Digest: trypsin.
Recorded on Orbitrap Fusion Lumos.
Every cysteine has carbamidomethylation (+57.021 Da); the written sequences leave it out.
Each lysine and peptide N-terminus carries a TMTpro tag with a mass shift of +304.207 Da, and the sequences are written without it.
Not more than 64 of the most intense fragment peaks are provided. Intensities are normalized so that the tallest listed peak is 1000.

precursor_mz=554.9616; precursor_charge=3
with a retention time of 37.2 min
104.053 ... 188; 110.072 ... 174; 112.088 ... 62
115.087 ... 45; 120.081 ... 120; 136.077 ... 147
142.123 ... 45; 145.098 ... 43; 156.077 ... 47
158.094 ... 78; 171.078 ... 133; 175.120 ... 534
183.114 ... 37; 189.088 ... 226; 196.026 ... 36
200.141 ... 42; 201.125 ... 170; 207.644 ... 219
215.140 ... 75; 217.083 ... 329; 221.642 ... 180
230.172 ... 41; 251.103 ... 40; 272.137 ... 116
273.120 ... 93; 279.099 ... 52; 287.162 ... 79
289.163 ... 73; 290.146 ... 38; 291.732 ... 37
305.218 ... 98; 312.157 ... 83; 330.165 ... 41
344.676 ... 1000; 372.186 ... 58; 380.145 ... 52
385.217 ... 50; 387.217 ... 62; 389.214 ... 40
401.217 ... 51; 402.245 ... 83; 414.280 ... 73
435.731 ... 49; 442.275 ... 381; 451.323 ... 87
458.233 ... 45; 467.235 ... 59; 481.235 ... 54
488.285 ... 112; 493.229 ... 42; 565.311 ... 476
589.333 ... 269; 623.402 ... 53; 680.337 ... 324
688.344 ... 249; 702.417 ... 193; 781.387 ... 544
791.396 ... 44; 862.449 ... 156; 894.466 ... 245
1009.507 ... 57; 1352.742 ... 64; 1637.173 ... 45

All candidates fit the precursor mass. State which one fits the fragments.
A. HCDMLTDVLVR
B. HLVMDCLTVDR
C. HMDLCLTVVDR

HMDLCLTVVDR, labeled C. The b and y ion matches total 5 for A, 5 for B and 14 for C.

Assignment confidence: very high, 99%
Assigned peaks: 104.053 M immonium; 110.072 H immonium; 112.088 R-NH3 immonium; 158.094 y1-NH3; 175.120 y1; 183.114 int TV-H2O; 201.125 int TV; 215.140 int LT; 221.642 b1++; 272.137 y2-H2O; 273.120 y2-NH3; 287.162 b2++; 290.146 y2; 305.218 intact tag; 344.676 b3++; 372.186 y3-NH3; 389.214 y3; 401.217 b4++; 414.280 a1; 442.275 b1; 481.235 b5++; 488.285 y4; 589.333 y5; 688.344 b3; 702.417 y6; 862.449 y7